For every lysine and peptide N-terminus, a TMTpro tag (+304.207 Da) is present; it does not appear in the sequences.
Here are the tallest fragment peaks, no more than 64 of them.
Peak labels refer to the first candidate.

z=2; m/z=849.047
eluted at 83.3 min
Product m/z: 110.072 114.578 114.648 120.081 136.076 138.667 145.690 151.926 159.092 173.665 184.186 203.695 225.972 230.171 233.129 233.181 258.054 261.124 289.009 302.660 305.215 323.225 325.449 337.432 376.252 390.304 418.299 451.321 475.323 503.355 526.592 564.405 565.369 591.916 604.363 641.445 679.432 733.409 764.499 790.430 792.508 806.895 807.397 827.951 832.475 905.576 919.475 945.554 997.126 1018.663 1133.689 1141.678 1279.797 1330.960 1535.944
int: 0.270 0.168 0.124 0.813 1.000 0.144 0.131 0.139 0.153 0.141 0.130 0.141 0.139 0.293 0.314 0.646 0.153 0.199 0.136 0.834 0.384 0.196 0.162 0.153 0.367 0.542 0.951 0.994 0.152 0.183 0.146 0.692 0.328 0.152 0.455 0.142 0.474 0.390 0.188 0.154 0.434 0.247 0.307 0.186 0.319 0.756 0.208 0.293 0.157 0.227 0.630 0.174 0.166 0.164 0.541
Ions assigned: 451.321 [y1+]; 564.405 [y2+]; 679.432 [y3+]; 1279.797 [y9+]; 418.299 [b1+]; 565.369 [b2+]; 905.576 [b6+]; 1018.663 [b7+]; 1133.689 [b8+]; 390.304 [a1+]; 120.081 [Imm-F]; 305.215 [tag ion]
Rank 1: IFGGLILDIK
Reliability: 95%
Other candidates: LFGGLILDIK (5%)
Modifications: only the fixed ones
Chemical formula: C69[13C]14H139N13[15N]4O19
Calculated monoisotopic mass: 1696.0784 Da
Share of listed intensity explained: 38%
Bonds covered: 6 of 9
Precursor neutral mass: 1696.079 Da
Order taken from the database: G3-I6

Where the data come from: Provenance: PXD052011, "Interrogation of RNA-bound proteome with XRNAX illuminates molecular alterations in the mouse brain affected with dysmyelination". The material is from Mus musculus. The sample: material: whole brain. The digesting enzyme was trypsin. Spectra from Q Exactive HF-X, fragmentation method HCD.